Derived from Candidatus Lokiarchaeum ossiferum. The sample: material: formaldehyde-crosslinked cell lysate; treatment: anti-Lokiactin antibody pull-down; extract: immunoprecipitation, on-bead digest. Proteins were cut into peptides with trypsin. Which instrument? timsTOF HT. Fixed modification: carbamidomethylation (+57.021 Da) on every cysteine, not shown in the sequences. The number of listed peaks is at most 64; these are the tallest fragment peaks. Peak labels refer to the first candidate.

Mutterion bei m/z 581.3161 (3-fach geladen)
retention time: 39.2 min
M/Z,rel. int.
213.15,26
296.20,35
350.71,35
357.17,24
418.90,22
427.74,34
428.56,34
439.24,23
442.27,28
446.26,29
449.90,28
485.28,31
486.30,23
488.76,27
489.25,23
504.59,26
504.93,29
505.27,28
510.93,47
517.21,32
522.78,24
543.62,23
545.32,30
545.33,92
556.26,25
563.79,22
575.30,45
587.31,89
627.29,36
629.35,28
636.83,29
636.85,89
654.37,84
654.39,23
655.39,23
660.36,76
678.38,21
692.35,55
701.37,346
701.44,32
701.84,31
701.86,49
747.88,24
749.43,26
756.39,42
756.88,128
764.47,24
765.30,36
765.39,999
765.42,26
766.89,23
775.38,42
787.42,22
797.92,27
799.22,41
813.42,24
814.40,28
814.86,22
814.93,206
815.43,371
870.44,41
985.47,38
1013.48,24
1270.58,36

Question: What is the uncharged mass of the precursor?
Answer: The neutral mass is 1740.926 Da, from (m/z − 1.00728) × 3.

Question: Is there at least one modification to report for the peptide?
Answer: No modifications to list.

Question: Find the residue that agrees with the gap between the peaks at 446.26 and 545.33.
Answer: The difference is 99.07, which corresponds to valine (V), residue mass 99.07.

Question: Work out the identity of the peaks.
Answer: 446.26 y4; 545.33 y5; 660.36 y6; 775.38 y7; 587.31 y10++; 636.85 y11++; 701.37 y12++; 765.39 y13++; 814.93 y14++; 543.62 y14+++; 427.74 b7++; 692.35 y12-H2O++; 756.39 y13-H2O++; 756.88 y13-NH3++; 357.17 internal VQE; 815.43 y14++ isotope

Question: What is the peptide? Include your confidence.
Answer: IVQEVERIDDVGELK - firm